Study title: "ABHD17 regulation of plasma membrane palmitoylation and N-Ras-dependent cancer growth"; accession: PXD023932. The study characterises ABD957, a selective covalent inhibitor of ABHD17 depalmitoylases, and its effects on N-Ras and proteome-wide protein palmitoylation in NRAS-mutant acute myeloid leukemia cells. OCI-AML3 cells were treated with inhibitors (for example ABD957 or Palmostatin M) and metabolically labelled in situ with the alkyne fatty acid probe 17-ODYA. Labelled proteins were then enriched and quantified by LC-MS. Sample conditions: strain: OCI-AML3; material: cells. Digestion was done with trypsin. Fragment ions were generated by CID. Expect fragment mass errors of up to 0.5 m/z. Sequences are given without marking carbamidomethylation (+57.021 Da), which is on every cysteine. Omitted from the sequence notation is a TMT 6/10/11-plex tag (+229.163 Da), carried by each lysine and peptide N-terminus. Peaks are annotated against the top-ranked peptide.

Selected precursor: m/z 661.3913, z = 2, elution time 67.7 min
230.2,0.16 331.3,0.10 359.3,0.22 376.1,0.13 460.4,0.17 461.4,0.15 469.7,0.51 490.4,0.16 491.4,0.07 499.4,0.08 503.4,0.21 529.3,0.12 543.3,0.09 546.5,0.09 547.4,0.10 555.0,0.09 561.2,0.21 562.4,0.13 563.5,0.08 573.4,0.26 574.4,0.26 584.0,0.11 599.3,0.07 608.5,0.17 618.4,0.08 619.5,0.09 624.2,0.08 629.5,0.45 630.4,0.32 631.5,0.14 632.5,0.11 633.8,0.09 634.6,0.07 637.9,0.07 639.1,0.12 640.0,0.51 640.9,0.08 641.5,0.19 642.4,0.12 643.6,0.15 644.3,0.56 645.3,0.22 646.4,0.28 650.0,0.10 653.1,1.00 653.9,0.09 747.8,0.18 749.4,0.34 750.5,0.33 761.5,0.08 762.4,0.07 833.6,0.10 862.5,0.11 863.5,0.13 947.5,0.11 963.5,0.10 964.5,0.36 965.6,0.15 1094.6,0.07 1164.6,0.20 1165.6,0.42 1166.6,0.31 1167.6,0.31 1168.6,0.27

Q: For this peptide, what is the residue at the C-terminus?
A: K, lysine.

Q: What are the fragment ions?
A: 749.4 y5, 573.4 b3, 359.3 b1, 460.4 b2, 490.4 y2, 862.5 y6, 963.5 y7, 331.3 a1, 543.3 y3-H2O, 761.5 b5

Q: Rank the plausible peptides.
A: ETISTANK
Reliability: near certain

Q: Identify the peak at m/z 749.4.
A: That peak, m/z 749.4, is y5: the last 5 residues (STANK), charge 1+.